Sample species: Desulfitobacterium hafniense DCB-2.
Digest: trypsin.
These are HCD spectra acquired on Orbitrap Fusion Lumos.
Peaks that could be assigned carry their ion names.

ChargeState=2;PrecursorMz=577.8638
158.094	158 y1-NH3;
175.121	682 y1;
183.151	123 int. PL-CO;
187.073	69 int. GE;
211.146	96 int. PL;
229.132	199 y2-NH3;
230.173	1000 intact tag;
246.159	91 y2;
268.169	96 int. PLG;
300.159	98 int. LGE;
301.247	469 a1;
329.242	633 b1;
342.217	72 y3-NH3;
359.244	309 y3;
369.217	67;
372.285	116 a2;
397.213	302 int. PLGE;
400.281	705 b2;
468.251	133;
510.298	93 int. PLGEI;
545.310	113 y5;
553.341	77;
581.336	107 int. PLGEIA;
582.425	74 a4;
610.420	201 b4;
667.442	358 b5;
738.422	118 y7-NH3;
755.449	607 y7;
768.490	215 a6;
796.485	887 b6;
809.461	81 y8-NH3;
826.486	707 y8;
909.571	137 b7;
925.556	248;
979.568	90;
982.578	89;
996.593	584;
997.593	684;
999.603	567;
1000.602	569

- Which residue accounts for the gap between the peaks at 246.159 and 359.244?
  They sit 113.085 apart, and that matches leucine or isoleucine (L/I) (residue mass 113.084).

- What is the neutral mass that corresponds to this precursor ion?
  By the relation M = (m/z − 1.00728) × 2, M is 1153.713 Da.

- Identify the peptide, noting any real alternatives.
  * (tmt)-VAPLGEIAR	0.99

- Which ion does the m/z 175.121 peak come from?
  The ion y1 accounts for m/z 175.121: the last residue (R), charge 1+.

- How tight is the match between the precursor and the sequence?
  theoretical_mz=577.8584; error=+9.4 ppm.